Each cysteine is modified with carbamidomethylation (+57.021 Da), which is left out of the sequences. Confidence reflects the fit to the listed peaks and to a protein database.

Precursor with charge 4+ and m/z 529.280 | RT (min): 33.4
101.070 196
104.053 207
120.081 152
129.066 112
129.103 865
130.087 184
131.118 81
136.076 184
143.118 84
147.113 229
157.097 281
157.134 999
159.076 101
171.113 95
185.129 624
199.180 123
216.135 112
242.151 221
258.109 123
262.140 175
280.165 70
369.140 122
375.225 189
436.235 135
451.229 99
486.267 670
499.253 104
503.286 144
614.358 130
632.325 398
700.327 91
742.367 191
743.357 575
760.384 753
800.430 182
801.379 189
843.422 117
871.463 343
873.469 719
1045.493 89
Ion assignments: 104.053 [immonium M] | 129.103 [a2] | 130.087 [y1-NH3] | 147.113 [y1] | 157.097 [b2] | 242.151 [int(AVA)] | 258.109 [int(AAD)] | 436.235 [y9 2+] | 486.267 [y5] | 614.358 [y6] | 742.367 [b8] | 800.430 [y8] | 871.463 [y9]
Likeliest peptide: VGASDSKPSLMAVAADKPNAGK (very likely)
Modifications: none
Elemental formula: C89H152N26O31S
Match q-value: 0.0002
From protein: Hemin-binding protein B (hbpB, S5ZS42)
Position in protein: 310-331
Probable second peptide in the scan: ALIQEQLDK (2+, m/z 529.30): 185.129 [b2] | 262.140 [y2] | 375.225 [y3] | 503.286 [y4] | 632.325 [y5] | 760.384 [y6] | 873.469 [y7]

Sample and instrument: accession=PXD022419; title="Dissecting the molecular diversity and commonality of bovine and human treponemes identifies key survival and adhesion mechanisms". The sample: organism: Treponema pedis; material: cell pellet. The digesting enzyme was trypsin. MS/MS acquired on Q Exactive.